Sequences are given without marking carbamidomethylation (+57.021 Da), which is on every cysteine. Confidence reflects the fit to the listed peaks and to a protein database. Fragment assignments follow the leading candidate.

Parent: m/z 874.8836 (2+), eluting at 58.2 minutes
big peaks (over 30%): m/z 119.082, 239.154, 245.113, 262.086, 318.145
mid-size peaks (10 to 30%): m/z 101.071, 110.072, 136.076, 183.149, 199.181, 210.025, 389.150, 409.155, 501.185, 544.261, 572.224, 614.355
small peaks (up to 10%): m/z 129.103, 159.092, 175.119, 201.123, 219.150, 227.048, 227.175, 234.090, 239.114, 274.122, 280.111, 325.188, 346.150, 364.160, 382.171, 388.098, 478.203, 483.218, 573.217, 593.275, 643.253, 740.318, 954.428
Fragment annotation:
101.071  Q immonium
110.072  H immonium
234.090  a2
245.113  y2
262.086  b2
364.160  y3-H2O
382.171  y3
389.150  DCL internal
409.155  b3
483.218  y4
593.275  y5-H2O
740.318  y6
Putative peptide: TCFVDCLIEQTHPE [fairly confident]
PTMs: only the fixed ones | Calculated mass: 1747.7546 Da | Mass error: -1.1 ppm | Backbone bonds with an ion: 6 of 13 | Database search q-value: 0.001 | Protein: 116 kDa U5 small nuclear ribonucleoprotein component (Eftud2, O08810) | Location: 142-155 | Taxon: Mus musculus | Residues the ladder does not order: T1-C2, V4-I8, E9-Q10, P13-E14

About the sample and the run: Organism(s): Mus musculus. Proteins were subjected to digestion with trypsin. Acquired on Q Exactive HF.